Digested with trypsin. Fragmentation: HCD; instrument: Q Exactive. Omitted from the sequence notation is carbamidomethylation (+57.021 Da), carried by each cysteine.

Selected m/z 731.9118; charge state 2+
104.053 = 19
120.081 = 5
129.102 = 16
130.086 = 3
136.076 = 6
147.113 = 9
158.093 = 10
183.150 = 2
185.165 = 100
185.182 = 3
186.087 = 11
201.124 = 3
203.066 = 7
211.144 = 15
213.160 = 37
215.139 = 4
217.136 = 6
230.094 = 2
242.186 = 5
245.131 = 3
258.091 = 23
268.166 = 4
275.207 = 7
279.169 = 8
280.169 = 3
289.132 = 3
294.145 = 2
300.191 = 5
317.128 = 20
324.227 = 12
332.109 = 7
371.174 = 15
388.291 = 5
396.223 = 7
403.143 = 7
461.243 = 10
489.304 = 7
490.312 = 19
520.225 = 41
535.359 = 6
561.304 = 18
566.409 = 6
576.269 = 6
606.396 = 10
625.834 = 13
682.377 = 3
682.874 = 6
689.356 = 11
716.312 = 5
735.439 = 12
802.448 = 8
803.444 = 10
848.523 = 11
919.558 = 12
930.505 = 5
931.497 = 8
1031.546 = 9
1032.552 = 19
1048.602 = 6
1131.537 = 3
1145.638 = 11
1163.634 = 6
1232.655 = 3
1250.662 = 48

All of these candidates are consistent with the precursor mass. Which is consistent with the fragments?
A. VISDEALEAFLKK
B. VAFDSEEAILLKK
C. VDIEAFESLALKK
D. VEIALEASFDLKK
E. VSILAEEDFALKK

It's A: VISDEALEAFLKK.

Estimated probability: 0.99
Fragment ions:
120.08	F immonium
129.10	y1-H2O
130.09	y1-NH3
147.11	y1
185.17	a2
201.12	int IS
203.07	int SD
213.16	b2
242.19	int LK
275.21	y2
300.19	b3
332.11	int SDE
388.29	y3
403.14	int SDEA
535.36	y4
606.40	y5
625.83	y11^2
682.38	y12^2
735.44	y6
848.52	y7
919.56	y8
1048.60	y9
1163.63	y10
1232.66	y11-H2O
1250.66	y11